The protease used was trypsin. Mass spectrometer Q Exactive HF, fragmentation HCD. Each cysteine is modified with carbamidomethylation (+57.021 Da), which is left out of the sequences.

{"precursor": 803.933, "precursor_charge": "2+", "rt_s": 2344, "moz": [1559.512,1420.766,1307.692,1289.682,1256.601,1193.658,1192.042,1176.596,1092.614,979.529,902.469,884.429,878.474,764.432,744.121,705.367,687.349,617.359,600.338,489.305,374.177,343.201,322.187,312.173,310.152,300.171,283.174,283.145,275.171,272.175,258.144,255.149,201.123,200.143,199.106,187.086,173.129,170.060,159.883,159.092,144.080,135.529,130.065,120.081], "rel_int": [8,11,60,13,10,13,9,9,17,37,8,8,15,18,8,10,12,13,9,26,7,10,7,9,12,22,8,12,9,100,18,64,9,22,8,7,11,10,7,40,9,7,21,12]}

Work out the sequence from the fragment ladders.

Precursor m/z 803.933 at 2+ works out to 1605.851 Da neutral mass.

y ladder (C-terminus first), start = water + proton (19.018):
y2 275.171: +256.153 = maybe K + Q; order not shown
y4 489.305: +214.134 = maybe L/I + T; order not shown
y5 617.359: +128.054 = Q
y6 764.432: +147.073 = F
y7 878.474: +114.042 = N
y8 979.529: +101.055 = T
y9 1092.614: +113.085 = L/I
y10 1193.658: +101.044 = T
y? 1307.692: +114.034 = tentatively N, or G + G
y? 1420.766: +113.074 = L/I
MH+ - last y ion: 186.09 = W

So far the sequence reads WL{114.034}TLTNFQ{214.134}{256.153}, with masses in place of the unread parts. Read L as L or I.

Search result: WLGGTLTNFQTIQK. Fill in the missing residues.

Gap 114.034 -> GG (114.043)
Gap 214.134 -> TI (214.132)
Gap 256.153 -> QK (256.154)
Calculated mass 1605.851 Da; observed 1605.851 Da.

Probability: 0.99
Annotation:
mz,ion
120.081,imm. F
159.092,imm. W
258.144,y2-NH3
272.175,a2
275.171,y2
300.171,b2
343.201,internal QTI
489.305,y4
600.338,y5-NH3
617.359,y5
764.432,y6
878.474,y7
979.529,y8
1092.614,y9
1193.658,y10
1289.682,y12-H2O
1307.692,y12
1420.766,y13